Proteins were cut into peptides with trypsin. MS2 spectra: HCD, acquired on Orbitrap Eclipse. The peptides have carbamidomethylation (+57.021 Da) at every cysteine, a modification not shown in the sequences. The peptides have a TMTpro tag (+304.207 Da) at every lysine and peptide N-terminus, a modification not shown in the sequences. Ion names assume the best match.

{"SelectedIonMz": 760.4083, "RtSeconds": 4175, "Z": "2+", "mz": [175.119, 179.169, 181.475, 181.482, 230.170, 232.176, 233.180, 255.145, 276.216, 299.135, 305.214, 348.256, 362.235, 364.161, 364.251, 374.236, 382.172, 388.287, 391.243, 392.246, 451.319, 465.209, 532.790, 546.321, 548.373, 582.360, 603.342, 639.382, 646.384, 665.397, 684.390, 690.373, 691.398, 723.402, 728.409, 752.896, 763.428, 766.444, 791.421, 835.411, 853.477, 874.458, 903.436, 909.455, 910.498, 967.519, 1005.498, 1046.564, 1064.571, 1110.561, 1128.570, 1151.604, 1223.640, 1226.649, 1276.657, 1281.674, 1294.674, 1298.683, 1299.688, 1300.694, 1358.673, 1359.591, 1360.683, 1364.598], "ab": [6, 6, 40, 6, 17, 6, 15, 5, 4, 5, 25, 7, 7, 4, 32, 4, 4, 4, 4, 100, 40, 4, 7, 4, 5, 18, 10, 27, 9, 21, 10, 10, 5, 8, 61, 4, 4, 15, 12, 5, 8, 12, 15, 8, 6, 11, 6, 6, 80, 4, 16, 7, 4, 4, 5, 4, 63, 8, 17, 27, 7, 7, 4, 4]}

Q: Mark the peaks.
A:
451.319 y1 +K
582.360 y2 +M
1128.570 y8
392.246 b1 +S
546.321 b3 +PG
603.342 b4 +G
690.373 b5 +S
791.421 b6 +T
665.397 y3-64
766.444 y4-64
853.477 y5-64
910.498 y6-64
967.519 y7-64
1064.571 y8-64
1110.561 y8-18
874.458 b7-64
1005.498 b8-64
364.251 a1
763.428 a6
728.409 precursor-64^2
299.135 internal-PGGS
305.214 whole tag

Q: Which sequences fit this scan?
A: SPGGSTM[Oxidation]MK
Assignment confidence: 0.98

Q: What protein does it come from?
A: Paralemmin-1 (Palm, Q9Z0P4, Mus musculus), residues 157 to 165.

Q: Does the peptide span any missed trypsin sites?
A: None were missed.

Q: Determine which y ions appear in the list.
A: y1, y2 and y8.

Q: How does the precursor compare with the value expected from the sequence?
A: m/z (calc) = 760.4088; error = -0.7 ppm.